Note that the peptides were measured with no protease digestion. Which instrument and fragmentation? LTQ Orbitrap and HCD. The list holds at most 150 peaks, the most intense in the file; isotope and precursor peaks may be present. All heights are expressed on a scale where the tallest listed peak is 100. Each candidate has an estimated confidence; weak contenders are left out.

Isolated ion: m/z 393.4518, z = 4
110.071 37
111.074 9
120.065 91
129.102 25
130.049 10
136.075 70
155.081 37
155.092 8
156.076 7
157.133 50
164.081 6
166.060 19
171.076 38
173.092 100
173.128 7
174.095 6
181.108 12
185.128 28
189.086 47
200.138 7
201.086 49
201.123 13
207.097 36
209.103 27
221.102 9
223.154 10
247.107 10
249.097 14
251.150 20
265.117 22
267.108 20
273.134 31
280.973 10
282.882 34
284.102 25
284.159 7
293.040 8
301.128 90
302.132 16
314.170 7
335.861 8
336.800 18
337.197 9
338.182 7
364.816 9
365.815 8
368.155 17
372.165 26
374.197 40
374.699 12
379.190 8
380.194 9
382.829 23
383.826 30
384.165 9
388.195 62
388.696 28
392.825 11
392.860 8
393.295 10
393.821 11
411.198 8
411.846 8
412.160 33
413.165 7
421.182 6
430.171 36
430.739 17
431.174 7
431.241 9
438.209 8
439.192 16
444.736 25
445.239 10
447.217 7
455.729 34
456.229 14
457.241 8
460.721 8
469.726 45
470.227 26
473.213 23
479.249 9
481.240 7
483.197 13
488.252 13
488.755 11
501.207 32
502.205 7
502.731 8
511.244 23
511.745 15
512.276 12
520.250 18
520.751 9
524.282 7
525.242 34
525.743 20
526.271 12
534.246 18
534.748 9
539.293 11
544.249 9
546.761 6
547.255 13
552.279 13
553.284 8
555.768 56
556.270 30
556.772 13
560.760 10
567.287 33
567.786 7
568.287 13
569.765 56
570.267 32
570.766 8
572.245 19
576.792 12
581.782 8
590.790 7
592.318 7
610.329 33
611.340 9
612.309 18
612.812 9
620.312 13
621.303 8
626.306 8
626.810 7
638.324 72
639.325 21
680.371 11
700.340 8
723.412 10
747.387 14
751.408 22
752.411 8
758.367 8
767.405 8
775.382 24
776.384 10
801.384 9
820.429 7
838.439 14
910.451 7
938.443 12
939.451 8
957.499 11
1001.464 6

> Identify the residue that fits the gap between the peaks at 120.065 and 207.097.
The interval measures 87.032 and matches serine (S), residue mass 87.032.

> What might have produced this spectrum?
1. LAEYHAKATEHLST	99%

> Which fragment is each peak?
120.07 -> y1, 136.08 -> Y immonium, 157.13 -> a2, 189.09 -> y2-H2O, 110.07 -> H immonium, 207.10 -> y2, 185.13 -> b2, 620.31 -> y11-H2O++, 957.50 -> y9, 111.07 -> H immonium 13C, 479.25 -> y9++, 758.37 -> y7, 626.31 -> b11++, 457.24 -> y4, 626.81 -> b11++ 13C, 314.17 -> b3